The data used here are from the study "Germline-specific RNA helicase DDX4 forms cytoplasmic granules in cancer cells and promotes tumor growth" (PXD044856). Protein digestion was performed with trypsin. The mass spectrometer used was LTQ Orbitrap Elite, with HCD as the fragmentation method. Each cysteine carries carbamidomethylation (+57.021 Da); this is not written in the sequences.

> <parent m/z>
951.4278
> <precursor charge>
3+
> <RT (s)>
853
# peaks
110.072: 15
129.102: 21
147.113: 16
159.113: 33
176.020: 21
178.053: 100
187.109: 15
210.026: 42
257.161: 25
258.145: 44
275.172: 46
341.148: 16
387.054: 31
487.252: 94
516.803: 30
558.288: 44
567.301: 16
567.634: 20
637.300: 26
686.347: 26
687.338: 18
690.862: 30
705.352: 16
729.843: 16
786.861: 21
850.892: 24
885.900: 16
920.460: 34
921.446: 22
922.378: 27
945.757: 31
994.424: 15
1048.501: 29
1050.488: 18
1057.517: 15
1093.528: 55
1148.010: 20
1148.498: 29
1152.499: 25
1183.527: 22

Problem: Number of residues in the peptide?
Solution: Peptide length = 25 residues.

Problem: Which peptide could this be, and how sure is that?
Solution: SVEDVRPHHTDANNQSACFEAPDQK
ID confidence: firm, 99%

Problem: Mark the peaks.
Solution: y1 = 147.11 | y2 = 275.17 | y4 = 487.25 | y5 = 558.29 | y6 = 687.34 | y8 = 994.42 | y10 = 1152.50 | b2 = 187.11 | b6 = 686.35 | b8 = 920.46 | b9 = 1057.52 | b11++ = 637.30 | b13++ = 729.84 | b14++ = 786.86 | b15++ = 850.89 | b21++ = 1183.53 | y1-H2O = 129.10 | y2-H2O = 257.16 | y2-NH3 = 258.15 | b16-NH3++ = 885.90 | a2 = 159.11 | precursor-NH3+++ = 945.76 | int. PDQ = 341.15 | Imm-H = 110.07

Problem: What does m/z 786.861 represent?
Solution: You are looking at b14++ at m/z 786.861, which corresponds to the first 14 residues (SVEDVRPHHTDANN), charge 2+.